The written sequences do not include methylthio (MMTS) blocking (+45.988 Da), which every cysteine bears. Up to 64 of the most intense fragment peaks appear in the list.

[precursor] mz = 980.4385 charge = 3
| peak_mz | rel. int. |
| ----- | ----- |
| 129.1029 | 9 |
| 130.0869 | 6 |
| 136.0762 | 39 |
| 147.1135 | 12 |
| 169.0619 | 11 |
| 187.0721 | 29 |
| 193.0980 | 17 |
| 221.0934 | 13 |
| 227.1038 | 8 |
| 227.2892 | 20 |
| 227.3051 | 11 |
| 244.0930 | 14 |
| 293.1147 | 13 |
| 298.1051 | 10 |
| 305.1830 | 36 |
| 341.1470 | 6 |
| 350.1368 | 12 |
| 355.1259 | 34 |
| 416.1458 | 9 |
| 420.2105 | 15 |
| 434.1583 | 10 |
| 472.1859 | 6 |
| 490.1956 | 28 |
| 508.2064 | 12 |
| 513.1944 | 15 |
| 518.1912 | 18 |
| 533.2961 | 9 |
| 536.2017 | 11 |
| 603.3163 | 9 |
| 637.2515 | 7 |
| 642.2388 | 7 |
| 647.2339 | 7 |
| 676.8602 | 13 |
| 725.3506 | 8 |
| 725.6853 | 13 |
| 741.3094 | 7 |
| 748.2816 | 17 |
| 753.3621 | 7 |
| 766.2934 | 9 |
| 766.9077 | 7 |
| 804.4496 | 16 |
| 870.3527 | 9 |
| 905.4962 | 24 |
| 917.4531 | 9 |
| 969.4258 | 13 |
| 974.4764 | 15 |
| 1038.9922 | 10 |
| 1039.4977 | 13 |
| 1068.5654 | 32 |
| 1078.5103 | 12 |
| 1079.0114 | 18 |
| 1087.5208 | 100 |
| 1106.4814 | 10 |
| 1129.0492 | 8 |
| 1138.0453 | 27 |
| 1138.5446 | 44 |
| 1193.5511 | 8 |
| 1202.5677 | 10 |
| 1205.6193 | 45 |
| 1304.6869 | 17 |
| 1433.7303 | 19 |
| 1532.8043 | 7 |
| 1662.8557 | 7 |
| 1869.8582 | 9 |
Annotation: 1087.5208 -> y20 2+; 1205.6193 -> y11; 1138.5446 -> y21 2+ isotope; 136.0762 -> immonium Y; 305.1830 -> y3; 355.1259 -> b4-H2O; 1068.5654 -> y10; 187.0721 -> b2; 1138.0453 -> y21 2+; 905.4962 -> y9; 1433.7303 -> y13; 1079.0114 -> y20-NH3 2+; 518.1912 -> b5-H2O; 193.0980 -> internal GY-CO; 1304.6869 -> y12; 748.2816 -> b7-H2O; 804.4496 -> y8; 513.1944 -> internal PENGD; 420.2105 -> y4; 974.4764 -> y18 2+; 244.0930 -> internal EN; 221.0934 -> internal GY; 1039.4977 -> y19 2+ isotope; 293.1147 -> internal YE; 350.1368 -> internal EGY; 508.2064 -> a5; 1078.5103 -> y20-H2O 2+; 147.1135 -> y1; 169.0619 -> b2-H2O; 536.2017 -> b5; 298.1051 -> b3-H2O; 1202.5677 -> y22 2+; 1038.9922 -> y19 2+; 917.4531 -> y17 2+; 129.1029 -> y1-H2O; 416.1458 -> internal ENGD; 533.2961 -> y5; 603.3163 -> y11 2+; 766.2934 -> b7; 227.1038 -> internal PE; 1193.5511 -> y22-H2O 2+; 1129.0492 -> y21-H2O 2+; 647.2339 -> b6-H2O; 642.2388 -> internal PENGDE; 1532.8043 -> y14; 766.9077 -> y14 2+; 341.1470 -> internal PEN; 130.0869 -> y1-NH3
Peptide: EGEGYETPENGDEVEVHYTGTLLDGTK
Estimated probability: 0.99
Modifications: none | Molecular formula: C125H187N31O51 | Error: -1.9 ppm | Intensity explained: 83% | Bonds covered: 18 of 26 | Residues the ladder does not order: E1-G2, E3-Y5, G11-E13, G20-L22, G25-T26

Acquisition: This sample is of Arabidopsis thaliana origin. Conditions of this sample: strain: Col-0; material: seedlings, 7-day-old; extract: streptavidin pull-down of biotinylated proteins, on-bead trypsin digest. Protease used: trypsin. The spectra come from Orbitrap Exploris 480, and fragmentation was by HCD.